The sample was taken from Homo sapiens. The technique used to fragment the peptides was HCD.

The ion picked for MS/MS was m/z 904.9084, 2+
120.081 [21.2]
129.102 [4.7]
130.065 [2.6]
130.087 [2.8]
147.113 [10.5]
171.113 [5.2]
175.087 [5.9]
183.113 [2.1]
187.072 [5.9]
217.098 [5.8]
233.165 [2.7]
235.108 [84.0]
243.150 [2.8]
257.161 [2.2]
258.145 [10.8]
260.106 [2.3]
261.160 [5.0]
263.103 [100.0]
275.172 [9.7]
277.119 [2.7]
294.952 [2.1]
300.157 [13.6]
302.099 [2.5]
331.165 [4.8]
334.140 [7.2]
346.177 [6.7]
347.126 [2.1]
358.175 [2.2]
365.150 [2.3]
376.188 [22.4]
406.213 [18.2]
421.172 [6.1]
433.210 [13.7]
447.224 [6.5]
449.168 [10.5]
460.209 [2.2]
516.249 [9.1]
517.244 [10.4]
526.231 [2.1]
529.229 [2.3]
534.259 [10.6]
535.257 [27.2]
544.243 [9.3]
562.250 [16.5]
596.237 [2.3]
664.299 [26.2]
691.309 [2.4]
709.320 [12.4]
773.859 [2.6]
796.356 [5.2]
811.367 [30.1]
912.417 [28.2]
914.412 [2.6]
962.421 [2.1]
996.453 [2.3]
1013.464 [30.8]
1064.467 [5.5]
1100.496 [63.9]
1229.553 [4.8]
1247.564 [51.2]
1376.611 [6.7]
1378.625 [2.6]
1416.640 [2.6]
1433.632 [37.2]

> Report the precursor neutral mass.
The calculation (m/z − 1.00728) × 2 returns 1807.802 Da.

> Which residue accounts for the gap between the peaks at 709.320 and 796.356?
The spacing comes out at 87.036. That corresponds to serine (S), residue mass 87.032.

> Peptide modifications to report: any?
No modification to report.

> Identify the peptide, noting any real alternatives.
{"DFIGEFSTTFEEMQK": "high"}

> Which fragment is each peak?
120.081: immonium F, 129.102: y1-H2O, 130.087: y1-NH3, 147.113: y1, 171.113: internal-IG, 187.072: internal-GE, 233.165: internal-FI-CO, 235.108: a2, 257.161: y2-H2O, 258.145: y2-NH3, 260.106: internal-MQ, 261.160: internal-FI, 263.103: b2, 275.172: y2, 277.119: internal-EF, 300.157: internal-IGE, 334.140: internal-GEF, 358.175: b3-H2O, 376.188: b3, 406.213: y3, 421.172: internal-GEFS, 433.210: b4, 447.224: internal-FIGE, 517.244: y4-H2O, 534.259: a5, 535.257: y4, 544.243: b5-H2O, 562.250: b5, 664.299: y5, 691.309: b6-H2O, 709.320: b6, 773.859: y13^2, 796.356: b7, 811.367: y6, 912.417: y7, 1013.464: y8, 1100.496: y9, 1229.553: y10-H2O, 1247.564: y10, 1376.611: y11, 1433.632: y12